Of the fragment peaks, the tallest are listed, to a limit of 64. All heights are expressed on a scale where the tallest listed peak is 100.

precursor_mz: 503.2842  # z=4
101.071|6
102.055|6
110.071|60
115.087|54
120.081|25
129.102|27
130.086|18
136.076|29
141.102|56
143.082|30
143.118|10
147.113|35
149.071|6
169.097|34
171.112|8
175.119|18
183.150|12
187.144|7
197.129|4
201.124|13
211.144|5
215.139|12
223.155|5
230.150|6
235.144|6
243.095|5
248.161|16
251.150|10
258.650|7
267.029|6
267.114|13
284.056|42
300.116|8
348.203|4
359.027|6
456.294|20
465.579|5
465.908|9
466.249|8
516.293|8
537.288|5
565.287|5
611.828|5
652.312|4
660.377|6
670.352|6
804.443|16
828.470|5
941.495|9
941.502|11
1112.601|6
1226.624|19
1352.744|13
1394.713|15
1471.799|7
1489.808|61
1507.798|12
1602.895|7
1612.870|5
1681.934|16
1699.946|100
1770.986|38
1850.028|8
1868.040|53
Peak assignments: 101.07 Imm-Q | 102.06 Imm-E | 110.07 Imm-H | 115.09 a2 | 129.10 y1-H2O | 130.09 y1-NH3 | 141.10 int AP-CO | 143.08 b2 | 143.12 int AV-CO | 147.11 y1 | 169.10 int AP | 171.11 int AV | 183.15 int PL-CO | 187.14 int LT-CO | 197.13 int LT-H2O | 211.14 int PL | 215.14 int LT | 223.16 int LH-CO | 230.15 y2-H2O | 248.16 y2 | 251.15 int LH | 348.20 int PLH | 516.29 int PAPLH | 611.83 y11-NH3(2+) | 804.44 y7 | 941.50 y8 | 1352.74 y12 | 1471.80 y13-H2O | 1489.81 y13 | 1602.90 y14 | 1681.93 y15-H2O | 1699.95 y15 | 1770.99 y16 | 1850.03 y17-H2O | 1868.04 y17
Call: AAPAPLHLQAVHSENLLTK, 0.99
Modified residues: none
Formula: C90H148N26O26
Monoisotopic mass: 2009.1058 Da
Precursor error: +0.9 ppm
Cleavages seen: 10 of 18
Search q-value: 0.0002
Source protein: Titin isoform X1 (ttn.2, A0AC58GHF7)
Location: 3960-3978
Order taken from the database: L8-V11, S13-L17

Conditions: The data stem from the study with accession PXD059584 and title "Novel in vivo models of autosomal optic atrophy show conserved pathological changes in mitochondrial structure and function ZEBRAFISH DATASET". This sample is of Danio rerio origin. Sample details: material: larval heads. Cleaved with trypsin. Measured on Q Exactive. Charge deconvolution was applied to those fragments whose charge was readable.